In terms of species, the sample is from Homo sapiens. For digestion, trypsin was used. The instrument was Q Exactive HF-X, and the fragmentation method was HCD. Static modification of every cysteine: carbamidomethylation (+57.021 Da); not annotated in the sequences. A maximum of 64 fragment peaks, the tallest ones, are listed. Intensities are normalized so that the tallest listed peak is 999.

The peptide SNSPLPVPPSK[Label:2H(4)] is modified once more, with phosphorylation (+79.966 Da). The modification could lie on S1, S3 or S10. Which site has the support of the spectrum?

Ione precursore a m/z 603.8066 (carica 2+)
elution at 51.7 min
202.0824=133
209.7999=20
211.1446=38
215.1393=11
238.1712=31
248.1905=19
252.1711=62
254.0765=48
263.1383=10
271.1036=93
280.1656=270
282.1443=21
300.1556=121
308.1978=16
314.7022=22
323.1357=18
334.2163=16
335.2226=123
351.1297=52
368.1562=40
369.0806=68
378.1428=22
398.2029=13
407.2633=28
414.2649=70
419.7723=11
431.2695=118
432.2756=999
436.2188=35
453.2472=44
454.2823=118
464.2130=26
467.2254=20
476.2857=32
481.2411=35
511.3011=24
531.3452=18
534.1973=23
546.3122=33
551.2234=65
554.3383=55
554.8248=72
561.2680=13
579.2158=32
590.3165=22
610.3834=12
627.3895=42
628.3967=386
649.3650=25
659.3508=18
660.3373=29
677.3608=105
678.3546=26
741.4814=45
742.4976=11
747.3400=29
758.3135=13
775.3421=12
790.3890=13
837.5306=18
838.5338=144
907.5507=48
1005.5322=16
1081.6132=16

The peptide is SNS[Phospho]PLPVPPSK[Label:2H(4)]; the site is S3. The site that agrees with b2 at 202.0824 and y9 at 1005.5322 is S3 and not S1. S3 accounts for y4 at 432.2756, y6 at 628.3967 and y8 at 838.5338, which S10 cannot do.

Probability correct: 99%
Explained peaks: 432.2756: y4; 628.3967: y6; 838.5338: y8; 202.0824: b2; 335.2226: y3; 454.2823: y9-H3PO4++; 677.3608: b7-H3PO4; 271.1036: b3-H3PO4; 414.2649: y4-H2O; 369.0806: b3; 551.2234: a5; 907.5507: y9-H3PO4; 741.4814: y7; 368.1562: b4-H3PO4; 211.1446: PL internal; 481.2411: b5-H3PO4; 579.2158: b5; 238.1712: y2; 747.3400: a7; 407.2633: PLPV internal; 511.3011: y10-H3PO4++; 314.7022: y6++; 378.1428: S[Phospho]PL internal; 282.1443: PPS internal; 531.3452: y5; 308.1978: PLP internal; 1005.5322: y9; 758.3135: b7-NH3; 610.3834: y6-H2O; 775.3421: b7; 419.7723: y8++